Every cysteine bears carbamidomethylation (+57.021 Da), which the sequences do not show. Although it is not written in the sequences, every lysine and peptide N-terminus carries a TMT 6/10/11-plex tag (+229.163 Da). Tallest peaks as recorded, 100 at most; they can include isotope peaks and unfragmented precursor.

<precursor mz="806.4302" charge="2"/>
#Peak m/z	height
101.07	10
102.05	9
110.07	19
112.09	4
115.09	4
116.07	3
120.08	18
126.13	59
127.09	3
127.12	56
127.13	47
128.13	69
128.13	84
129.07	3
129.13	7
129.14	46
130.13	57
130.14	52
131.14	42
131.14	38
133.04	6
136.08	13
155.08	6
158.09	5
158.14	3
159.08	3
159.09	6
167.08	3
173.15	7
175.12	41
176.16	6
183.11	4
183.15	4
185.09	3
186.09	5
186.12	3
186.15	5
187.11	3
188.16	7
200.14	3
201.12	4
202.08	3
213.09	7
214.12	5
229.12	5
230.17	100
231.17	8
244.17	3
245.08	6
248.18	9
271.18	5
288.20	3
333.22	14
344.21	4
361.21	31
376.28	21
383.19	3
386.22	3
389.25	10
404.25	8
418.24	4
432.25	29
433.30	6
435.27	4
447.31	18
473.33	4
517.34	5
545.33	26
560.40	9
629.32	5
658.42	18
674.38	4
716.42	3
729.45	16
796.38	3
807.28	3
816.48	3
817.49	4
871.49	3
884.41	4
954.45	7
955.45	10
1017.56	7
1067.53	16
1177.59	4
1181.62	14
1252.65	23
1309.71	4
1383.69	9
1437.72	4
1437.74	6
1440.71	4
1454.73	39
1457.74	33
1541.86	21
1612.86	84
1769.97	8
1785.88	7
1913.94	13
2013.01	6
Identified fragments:
175.12: y1
288.20: y2
435.27: y3
796.38: y6
954.45: y8
1067.53: y9
361.21: b1
432.25: b2
545.33: b3
658.42: b4
729.45: b5
816.48: b6
1017.56: b8
1177.59: b9
1437.74: b11
158.09: y1-NH3
271.18: y2-NH3
418.24: y3-NH3
333.22: a1
404.25: a2
517.34: a3
112.09: imm R-NH3
120.08: imm F
133.04: imm C(cam)
230.17: tag ion
126.13: reporter
127.12: reporter
127.13: reporter
128.13: reporter
128.13: reporter
129.13: reporter
129.14: reporter
130.13: reporter
130.14: reporter
131.14: reporter
131.14: reporter
231.17: tag ion 13C
Leading candidate: MALLASNSCFIR [very high, 99%]
Mods: only the fixed ones | Precursor error: -1.1 ppm | Protein match: Protein FRG1 (FRG1, Q14331) | Organism: Homo sapiens | Precursor neutral mass: 1610.846 Da

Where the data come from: The sample was prepared from Homo sapiens. Sample conditions: material: esophageal biopsy; multiplexed: Barrett's esophagus, paired adjacent normal and non-Barrett's control biopsies. The digest was prepared with trypsin. Instrument for these spectra: Q Exactive HF-X. Fragment peaks have been charge-reduced to 1+ wherever their charge could be determined.